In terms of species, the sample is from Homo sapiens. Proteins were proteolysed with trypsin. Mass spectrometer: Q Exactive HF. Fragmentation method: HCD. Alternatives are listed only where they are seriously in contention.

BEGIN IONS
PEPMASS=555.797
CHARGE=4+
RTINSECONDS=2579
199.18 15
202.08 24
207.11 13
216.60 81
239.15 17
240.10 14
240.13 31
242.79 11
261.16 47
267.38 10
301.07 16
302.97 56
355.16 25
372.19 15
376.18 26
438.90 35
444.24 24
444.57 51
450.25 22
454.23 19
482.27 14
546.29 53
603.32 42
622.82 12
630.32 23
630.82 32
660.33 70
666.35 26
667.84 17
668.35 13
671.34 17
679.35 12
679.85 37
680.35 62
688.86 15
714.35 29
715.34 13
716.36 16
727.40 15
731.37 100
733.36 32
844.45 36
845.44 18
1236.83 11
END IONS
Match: QKDVKDGKYSQVLANGLDNK
Assignment confidence: fairly confident, 90%
Modifications: none; Calculated mass: 2219.1546 Da; Bond coverage: 8 of 19; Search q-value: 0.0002; From protein: Small ribosomal subunit protein uS13 (RPS18, P62269); Protein positions: 87-106; Organism: Homo sapiens; Precursor neutral mass: 2219.159 Da; Residues whose order the peaks leave open: Q1-D3, V4-K8, Y9-V12, G16-L17, N19-K20
Interpreted peaks: y2 at 261.16 | y3 at 376.18 | y5 at 546.29 | y6 at 660.33 | y7 at 731.37 | y8 at 844.45 | b3 at 372.19 | b8^2 at 450.25 | b12^2 at 688.86 | y7-NH3 at 714.35 | b2-H2O at 239.15 | b2-NH3 at 240.13 | b3-NH3 at 355.16 | b4-NH3 at 454.23 | b11-H2O^2 at 630.32 | b11-NH3^2 at 630.82 | b12-H2O^2 at 679.85 | b12-NH3^2 at 680.35